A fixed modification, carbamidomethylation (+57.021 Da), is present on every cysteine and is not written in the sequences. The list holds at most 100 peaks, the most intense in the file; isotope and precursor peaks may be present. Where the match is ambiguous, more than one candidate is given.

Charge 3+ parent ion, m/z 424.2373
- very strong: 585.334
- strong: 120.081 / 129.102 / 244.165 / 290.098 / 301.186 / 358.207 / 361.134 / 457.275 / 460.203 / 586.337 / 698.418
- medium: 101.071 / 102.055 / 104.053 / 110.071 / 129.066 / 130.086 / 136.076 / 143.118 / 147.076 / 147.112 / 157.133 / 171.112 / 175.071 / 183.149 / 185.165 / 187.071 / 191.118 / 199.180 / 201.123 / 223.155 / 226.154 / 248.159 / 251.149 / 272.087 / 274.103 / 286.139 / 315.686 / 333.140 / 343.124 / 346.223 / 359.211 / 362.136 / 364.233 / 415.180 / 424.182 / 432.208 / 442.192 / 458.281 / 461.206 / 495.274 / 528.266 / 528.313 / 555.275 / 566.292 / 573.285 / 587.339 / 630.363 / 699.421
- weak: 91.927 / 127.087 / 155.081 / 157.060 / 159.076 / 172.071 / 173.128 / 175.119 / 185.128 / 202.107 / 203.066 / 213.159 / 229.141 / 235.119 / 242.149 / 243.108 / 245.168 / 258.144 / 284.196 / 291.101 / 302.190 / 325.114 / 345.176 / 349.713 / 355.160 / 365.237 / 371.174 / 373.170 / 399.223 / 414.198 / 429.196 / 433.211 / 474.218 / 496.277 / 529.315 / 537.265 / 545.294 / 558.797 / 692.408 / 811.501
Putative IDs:
  SSDAVLLGAVGGPK (confidence 0.99)
Mods: none
Monoisotopic mass: 1269.6929 Da
Bonds covered: 12 of 13
From protein: 3-isopropylmalate dehydrogenase (leuB, A3DHI2)
Position in protein: 66-79
Protein's organism: Acetivibrio thermocellus
Observed mass: 1269.690 Da
Residues the ladder does not order: none
Marked peaks: GA-CO internal = 101.071, GP-CO internal = 127.087, GA internal = 129.066, y1-H2O = 129.102, y1-NH3 = 130.086, AV-CO internal = 143.118, a2 = 147.076, y1 = 147.112, GP internal = 155.081, b2-H2O = 157.060, DA-CO internal = 159.076, AV internal = 171.112, b2 = 175.071, VL-CO internal = 185.165, DA internal = 187.071, SD internal = 203.066, VL internal = 213.159, y2-H2O = 226.154, y5++ = 229.141, LGA internal = 242.149, y2 = 244.165, y2 M+1 = 245.168, b3-H2O = 272.087, SDA internal = 274.103, AVL internal = 284.196, DAV internal = 286.139, b3 = 290.098, b3 M+1 = 291.101, y3 = 301.186, y3 M+1 = 302.190, a4 = 333.140, b4-H2O = 343.124, y8++ = 349.713, y4 = 358.207, y4 M+1 = 359.211, b4 = 361.134, b4 M+1 = 362.136, SDAV internal = 373.170, DAVL internal = 399.223, a5 = 432.208, a5 M+1 = 433.211, b5-H2O = 442.192, y5 = 457.275, y5 M+1 = 458.281, b5 = 460.203, b5 M+1 = 461.206, y6 = 528.313, y6 M+1 = 529.315, a6 = 545.294, b6-H2O = 555.275, b6 = 573.285, y7 = 585.334, y7 M+1 = 586.337, y7 M+2 = 587.339, y8 = 698.418, y8 M+1 = 699.421, y9 = 811.501

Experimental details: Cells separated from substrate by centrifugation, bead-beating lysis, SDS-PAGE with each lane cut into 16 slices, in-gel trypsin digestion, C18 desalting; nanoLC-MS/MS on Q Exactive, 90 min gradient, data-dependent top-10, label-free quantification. Sample details: organism: SEM1b microbial consortium (Ruminiclostridium thermocellum, Coprothermobacter proteolyticus, Methanothermobacter thermautotrophicus and others); material: cells from culture; medium: spruce cellulose medium; time: 18 h. Proteolysis: trypsin. Measured on Q Exactive (HCD).